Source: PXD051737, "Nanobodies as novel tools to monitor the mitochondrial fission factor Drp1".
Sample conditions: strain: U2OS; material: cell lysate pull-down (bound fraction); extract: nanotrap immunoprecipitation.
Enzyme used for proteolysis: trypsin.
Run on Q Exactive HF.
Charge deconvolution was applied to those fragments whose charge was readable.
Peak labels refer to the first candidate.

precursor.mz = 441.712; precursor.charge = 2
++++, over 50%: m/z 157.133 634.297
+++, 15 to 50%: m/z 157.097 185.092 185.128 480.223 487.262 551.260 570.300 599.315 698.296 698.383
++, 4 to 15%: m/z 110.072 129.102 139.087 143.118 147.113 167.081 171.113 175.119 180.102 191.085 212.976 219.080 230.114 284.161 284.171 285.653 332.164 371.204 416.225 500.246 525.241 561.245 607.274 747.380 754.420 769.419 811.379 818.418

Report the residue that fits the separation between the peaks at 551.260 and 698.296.
The interval measures 147.036 and matches methionine (M) with oxidation, residue mass 147.035.

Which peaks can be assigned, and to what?
175.12: y1 +R
480.22: y4 +SM(ox)A
551.26: y5 +A
698.30: y6 +M(ox)
811.38: y7 +L
185.13: b2 +AL
332.16: b3 +M(ox)
416.23: y4-64
487.26: y5-64
634.30: y6-64
747.38: y7-64
157.13: a2

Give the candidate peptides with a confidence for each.
* ALM(ox)ASM(ox)AR | 0.99

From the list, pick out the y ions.
y1, y4, y5, y6 and y7.

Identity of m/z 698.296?
The m/z 698.296 peak is y6, meaning the last 6 residues (MASMAR), charge 1+.

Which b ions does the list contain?
b2 and b3.

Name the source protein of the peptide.
Melanoma-associated antigen D2 (MAGED2, Q9UNF1), residues 208 to 215.